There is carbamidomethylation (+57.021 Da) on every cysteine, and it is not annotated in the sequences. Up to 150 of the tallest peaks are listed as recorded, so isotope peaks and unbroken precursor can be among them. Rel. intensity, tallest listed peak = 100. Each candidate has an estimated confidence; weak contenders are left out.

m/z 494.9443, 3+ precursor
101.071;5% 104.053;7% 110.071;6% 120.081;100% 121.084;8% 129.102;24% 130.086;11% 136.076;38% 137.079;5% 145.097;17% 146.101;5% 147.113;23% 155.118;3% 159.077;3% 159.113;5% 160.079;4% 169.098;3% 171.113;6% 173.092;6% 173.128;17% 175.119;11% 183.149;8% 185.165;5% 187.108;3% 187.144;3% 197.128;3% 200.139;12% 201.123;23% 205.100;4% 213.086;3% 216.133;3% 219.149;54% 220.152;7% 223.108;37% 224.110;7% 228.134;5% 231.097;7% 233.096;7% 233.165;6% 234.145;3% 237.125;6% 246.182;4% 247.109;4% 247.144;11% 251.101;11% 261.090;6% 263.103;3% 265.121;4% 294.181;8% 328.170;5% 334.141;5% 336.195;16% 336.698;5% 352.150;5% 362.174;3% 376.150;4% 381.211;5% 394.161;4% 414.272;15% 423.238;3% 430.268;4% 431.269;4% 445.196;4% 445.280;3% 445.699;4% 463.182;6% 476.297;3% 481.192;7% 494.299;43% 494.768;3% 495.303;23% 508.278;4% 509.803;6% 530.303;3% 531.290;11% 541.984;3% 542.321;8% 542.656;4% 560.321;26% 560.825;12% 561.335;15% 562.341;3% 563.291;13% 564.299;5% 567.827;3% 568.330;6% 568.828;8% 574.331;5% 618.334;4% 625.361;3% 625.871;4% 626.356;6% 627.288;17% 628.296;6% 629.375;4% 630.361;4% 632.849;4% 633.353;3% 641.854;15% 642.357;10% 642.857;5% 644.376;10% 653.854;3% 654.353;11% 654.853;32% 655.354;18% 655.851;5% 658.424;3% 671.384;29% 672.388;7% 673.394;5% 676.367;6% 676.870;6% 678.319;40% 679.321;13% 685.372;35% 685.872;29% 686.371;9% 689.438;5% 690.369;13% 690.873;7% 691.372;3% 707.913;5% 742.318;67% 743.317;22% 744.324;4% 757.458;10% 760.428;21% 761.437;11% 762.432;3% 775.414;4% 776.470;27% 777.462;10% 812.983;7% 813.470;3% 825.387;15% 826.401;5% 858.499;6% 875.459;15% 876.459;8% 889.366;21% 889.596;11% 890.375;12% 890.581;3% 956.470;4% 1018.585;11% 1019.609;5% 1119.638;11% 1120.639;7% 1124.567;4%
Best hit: ISYTEISKFPAVK [99%]
Chemical formula: C70H111N15O20; Calculated monoisotopic mass: 1481.8130 Da; Intensity explained: 35%; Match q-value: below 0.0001; From protein: Phenylalanine--tRNA ligase beta subunit (pheT, A0A6N2S8Z9); Location: 721-733; Observed mass: 1481.811 Da
Peak identities:
- immonium F, 120.081
- immonium Y, 136.076
- y(12)++, 685.372
- y(12)++ isotope, 685.872
- y(7), 776.470
- y(10)++, 560.321
- y(1)-H2O, 129.102
- y(1), 147.113
- b(2), 201.123
- a(2), 173.128
- a(3), 336.195
- y(4), 414.272
- y(5), 561.335
- y(11)++, 641.854
- y(10)++ isotope, 560.825
- y(1)-NH3, 130.086
- y(10), 1119.638
- y(9), 1018.585
- y(11)++ isotope, 642.357
- y(12)++ 2nd isotope, 686.371
- immonium F isotope, 121.084
- y(10) isotope, 1120.639
- internal SYTE, 481.192
- y(12)-H2O++, 676.367
- y(9)++, 509.803
- y(12)-H2O++ isotope, 676.870
- y(3)++, 159.113
- y(6), 689.438
- internal SYT, 352.150
- internal SYT-H2O, 334.141
- y(11)++ 2nd isotope, 642.857
- immonium Y isotope, 137.079
- y(2), 246.182
- y(11)-H2O++, 632.849
- internal YTE-H2O, 376.150
- internal YTE, 394.161
- y(11)-H2O++ isotope, 633.353
- y(5) isotope, 562.341
- y(8)++, 445.280

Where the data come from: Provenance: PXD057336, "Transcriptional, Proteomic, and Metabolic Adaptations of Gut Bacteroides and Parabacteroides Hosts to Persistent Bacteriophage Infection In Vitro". The digestion used trypsin. Acquisition: HCD on Orbitrap Exploris 480.